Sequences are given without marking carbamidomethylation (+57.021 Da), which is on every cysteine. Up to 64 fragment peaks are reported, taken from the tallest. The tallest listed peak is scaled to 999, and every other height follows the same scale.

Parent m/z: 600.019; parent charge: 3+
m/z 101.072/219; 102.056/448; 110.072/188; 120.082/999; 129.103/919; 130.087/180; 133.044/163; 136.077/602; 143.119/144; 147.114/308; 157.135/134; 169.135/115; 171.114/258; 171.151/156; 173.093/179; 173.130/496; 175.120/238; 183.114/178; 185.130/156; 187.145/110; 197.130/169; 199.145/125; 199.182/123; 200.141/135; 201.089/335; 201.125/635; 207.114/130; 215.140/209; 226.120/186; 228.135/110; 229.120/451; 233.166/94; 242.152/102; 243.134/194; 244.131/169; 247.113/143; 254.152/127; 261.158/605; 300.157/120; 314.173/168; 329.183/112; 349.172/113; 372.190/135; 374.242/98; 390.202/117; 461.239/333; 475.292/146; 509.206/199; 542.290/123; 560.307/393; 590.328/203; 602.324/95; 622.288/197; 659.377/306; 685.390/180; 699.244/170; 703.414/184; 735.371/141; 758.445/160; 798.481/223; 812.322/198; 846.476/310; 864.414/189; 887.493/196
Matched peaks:
147.114: y1 +K
261.158: y2 +N
390.202: y3 +E
461.239: y4 +A
560.307: y5 +V
659.377: y6 +V
758.445: y7 +V
887.493: y8 +E
229.120: b2 +ID
685.390: b6
798.481: b7 +L
129.103: y1-H2O
130.087: y1-NH3
244.131: y2-NH3
372.190: y3-H2O
201.125: a2
300.157: int(VAE)
329.183: int(LTN)
102.056: Imm-E
Suggested sequence: IDKLTNLLEVVVAENK
Conf.: 0.99
PTMs: none | Chemical formula: C80H140N20O26 | Calculated monoisotopic mass: 1797.0248 Da | Share of listed intensity explained: 40% | Neutral mass: 1797.035 Da | Residues the ladder does not order: I1-D2, K3-N6

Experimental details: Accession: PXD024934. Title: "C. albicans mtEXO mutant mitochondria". Species: Candida albicans. Conditions of this sample: material: isolated mitochondria; extract: FASP trypsin digest. Digestion enzyme: trypsin. Acquisition details: instrument LTQ Orbitrap Elite, fragmentation HCD.